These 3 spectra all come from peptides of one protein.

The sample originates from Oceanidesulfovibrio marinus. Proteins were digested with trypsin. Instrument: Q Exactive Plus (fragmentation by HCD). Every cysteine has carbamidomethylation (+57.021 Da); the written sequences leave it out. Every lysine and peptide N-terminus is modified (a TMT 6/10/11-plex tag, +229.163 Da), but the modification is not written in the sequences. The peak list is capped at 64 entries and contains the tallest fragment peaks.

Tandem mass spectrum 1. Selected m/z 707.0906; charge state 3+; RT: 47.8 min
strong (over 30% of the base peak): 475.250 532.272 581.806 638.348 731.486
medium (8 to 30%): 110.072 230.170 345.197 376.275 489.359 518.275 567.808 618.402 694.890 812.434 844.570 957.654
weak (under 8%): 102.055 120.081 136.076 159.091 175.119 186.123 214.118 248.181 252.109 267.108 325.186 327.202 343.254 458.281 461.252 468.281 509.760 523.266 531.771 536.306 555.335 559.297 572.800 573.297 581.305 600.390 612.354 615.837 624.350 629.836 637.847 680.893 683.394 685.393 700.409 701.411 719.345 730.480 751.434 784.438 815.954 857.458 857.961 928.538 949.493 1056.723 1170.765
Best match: DPIGAEHNVLIIELK
Conf.: 99%
Labelled peaks: 376.275 y1 +K, 489.359 y2 +L, 618.402 y3 +E, 731.486 y4 +I, 844.570 y5 +I, 957.654 y6 +L, 1056.723 y7 +V, 1170.765 y8 +N, 345.197 b1 +D, 555.335 b3 +PI, 612.354 b4 +G, 683.394 b5 +A, 812.434 b6 +E, 949.493 b7 +H, 475.250 b7 2+, 532.272 b8 2+ +N, 581.806 b9 2+ +V, 638.348 b10 2+ +L, 694.890 b11 2+ +I, 751.434 b12 2+ +I, 815.954 b13 2+ +E, 600.390 y3-H2O, 523.266 b8-H2O 2+, 572.800 b9-H2O 2+, 573.297 b9-NH3 2+, 629.836 b10-NH3 2+, 784.438 a6, 701.411 precursor-NH3 3+, 186.123 internal-NV-CO, 214.118 internal-NV, 252.109 internal-HN, 267.108 internal-EH, 327.202 internal-NVL, 102.055 E immonium, 110.072 H immonium, 230.170 intact tag

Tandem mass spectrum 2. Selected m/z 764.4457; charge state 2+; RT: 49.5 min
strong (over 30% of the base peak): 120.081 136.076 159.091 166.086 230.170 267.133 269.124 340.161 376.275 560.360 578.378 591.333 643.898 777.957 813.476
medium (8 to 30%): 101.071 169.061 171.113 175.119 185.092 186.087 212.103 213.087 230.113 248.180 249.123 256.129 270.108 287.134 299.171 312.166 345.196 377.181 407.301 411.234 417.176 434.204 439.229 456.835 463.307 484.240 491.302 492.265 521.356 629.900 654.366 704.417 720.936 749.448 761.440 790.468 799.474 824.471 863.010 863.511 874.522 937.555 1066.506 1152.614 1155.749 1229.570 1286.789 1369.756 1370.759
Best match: DFVLGLYDK
Conf.: 99%
Labelled peaks: 376.275 y1 +K, 491.302 y2 +D, 654.366 y3 +Y, 824.471 y5 +GL, 937.555 y6 +L, 345.196 b1 +D, 492.265 b2 +F, 591.333 b3 +V, 704.417 b4 +L, 761.440 b5 +G, 874.522 b6 +L, 1152.614 b8 +YD, 120.081 F immonium, 136.076 Y immonium, 230.170 intact tag

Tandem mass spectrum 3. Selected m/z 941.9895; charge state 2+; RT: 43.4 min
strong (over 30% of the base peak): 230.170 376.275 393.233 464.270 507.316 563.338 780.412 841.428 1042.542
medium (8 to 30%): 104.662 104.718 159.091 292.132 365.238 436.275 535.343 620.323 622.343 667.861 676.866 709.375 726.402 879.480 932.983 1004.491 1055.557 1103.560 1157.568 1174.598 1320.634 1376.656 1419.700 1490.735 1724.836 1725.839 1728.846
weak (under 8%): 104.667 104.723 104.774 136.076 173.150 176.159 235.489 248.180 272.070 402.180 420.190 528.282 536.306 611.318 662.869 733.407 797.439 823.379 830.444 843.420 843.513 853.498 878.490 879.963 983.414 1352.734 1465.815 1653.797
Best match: YAVYDYVASDMK
Conf.: 99%
Labelled peaks: 376.275 y1 +K, 507.316 y2 +M, 622.343 y3 +D, 709.375 y4 +S, 780.412 y5 +A, 879.480 y6 +V, 1042.542 y7 +Y, 1157.568 y8 +D, 1320.634 y9 +Y, 1419.700 y10 +V, 1490.735 y11 +A, 393.233 b1 +Y, 464.270 b2 +A, 563.338 b3 +V, 726.402 b4 +Y, 841.428 b5 +D, 1004.491 b6 +Y, 1103.560 b7 +V, 1174.598 b8 +A, 1376.656 b10 +SD, 365.238 a1, 436.275 a2, 535.343 a3, 932.983 precursor-H2O 2+, 136.076 Y immonium, 230.170 intact tag

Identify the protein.
Histidine kinase-, DNA gyrase B-, and HSP90-like ATPase (E8L03_11390, A0ABX6NH80).

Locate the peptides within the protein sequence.
DFVLGLYDK (440-448), YAVYDYVASDMK (494-505), DPIGAEHNVLIIELK (529-543).

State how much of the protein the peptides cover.
The coverage comes to 36 of 656 residues, or 5%.